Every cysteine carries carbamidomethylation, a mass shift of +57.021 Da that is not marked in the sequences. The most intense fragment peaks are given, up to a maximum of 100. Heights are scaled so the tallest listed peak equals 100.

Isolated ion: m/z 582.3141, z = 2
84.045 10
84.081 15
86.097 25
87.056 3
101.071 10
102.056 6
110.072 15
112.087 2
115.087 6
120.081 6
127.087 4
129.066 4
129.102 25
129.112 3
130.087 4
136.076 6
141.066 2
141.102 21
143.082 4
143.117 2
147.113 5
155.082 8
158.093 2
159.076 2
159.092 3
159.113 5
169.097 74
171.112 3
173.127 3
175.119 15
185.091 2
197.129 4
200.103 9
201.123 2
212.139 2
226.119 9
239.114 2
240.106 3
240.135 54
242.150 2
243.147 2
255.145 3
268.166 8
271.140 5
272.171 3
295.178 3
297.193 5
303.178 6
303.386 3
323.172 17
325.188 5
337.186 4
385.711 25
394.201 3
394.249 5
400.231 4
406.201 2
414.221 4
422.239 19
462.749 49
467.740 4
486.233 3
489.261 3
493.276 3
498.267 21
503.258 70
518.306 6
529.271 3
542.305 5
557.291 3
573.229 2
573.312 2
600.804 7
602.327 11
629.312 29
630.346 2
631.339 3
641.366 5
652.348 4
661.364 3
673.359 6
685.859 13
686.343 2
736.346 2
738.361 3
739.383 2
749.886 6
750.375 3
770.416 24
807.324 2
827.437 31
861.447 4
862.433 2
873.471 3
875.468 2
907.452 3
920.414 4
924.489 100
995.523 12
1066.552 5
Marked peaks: y1 +R at 175.12 | y4 +SSG at 406.20 | y5 +P at 503.26 | y6 +V at 602.33 | y7 +A at 673.36 | y8 +P at 770.42 | y8^2 at 385.71 | y9 +G at 827.44 | y9^2 at 414.22 | y10 +P at 924.49 | y10^2 at 462.75 | y11 +A at 995.52 | y11^2 at 498.27 | y12 +A at 1066.55 | b2 +PA at 169.10 | b3 +A at 240.14 | b4 +P at 337.19 | b8 at 661.36 | y1-NH3 at 158.09 | y5-NH3 at 486.23 | y10-NH3 at 907.45 | y11-H2O^2 at 489.26 | a2 at 141.10 | a3 at 212.14 | parent-H2O^2 at 573.31 | int AA-CO at 115.09 | int PG-CO at 127.09 | int AA at 143.08 | int AV-CO at 143.12 | int PG at 155.08 | int AV at 171.11 | int PS at 185.09 | int VP at 197.13 | int APG at 226.12 | int PAV at 268.17 | int APGP at 323.17 | int GPAV at 325.19 | int PGPAV at 422.24 | immonium R-NH3 at 112.09 | immonium R at 129.11
Putative peptide: PAAPGPAVPSSGR
Confidence in the match: 0.99
Formula: C50H82N16O16
Calculated mass: 1162.6095 Da
Mass error: +3.6 ppm
Matched intensity: 66%
Backbone bonds with an ion: 10 of 12
Protein: Microtubule cross-linking factor 1 (MTCL1, Q9Y4B5)
Protein's organism: Homo sapiens
Precursor neutral mass: 1162.614 Da

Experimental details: Sampled organism(s): Homo sapiens. The proteins were cleaved with trypsin. Fragmentation: HCD; instrument: Q Exactive HF.